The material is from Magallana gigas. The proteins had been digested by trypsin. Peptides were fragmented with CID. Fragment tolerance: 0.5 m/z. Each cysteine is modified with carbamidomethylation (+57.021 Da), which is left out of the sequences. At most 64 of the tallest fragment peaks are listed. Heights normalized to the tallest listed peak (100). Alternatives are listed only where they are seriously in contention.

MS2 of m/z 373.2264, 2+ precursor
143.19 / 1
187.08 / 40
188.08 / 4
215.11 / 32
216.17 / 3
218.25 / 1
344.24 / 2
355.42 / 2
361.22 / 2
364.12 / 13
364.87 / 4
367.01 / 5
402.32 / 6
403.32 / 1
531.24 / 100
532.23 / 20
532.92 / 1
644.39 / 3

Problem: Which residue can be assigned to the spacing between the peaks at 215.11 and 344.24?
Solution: With a residue mass of 129.04, glutamate (E) matches the gap of 129.13.

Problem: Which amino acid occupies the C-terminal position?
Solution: Lysine, K.

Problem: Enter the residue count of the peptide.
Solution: It has 7 residues.

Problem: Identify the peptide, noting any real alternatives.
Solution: TLEALAK (near certain)

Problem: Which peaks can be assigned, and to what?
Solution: 187.08 is a2; 215.11 is b2; 218.25 is y2; 344.24 is b3; 364.12 is p-H2O 2+; 402.32 is y4; 403.32 is y4 isotope; 531.24 is y5; 532.23 is y5 isotope; 644.39 is y6

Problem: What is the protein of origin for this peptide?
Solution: Protein disulfide-isomerase (CGI_10026048, K1Q6X5), residues 456 to 462 (shared; other genes: 5).

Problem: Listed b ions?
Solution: b2 and b3.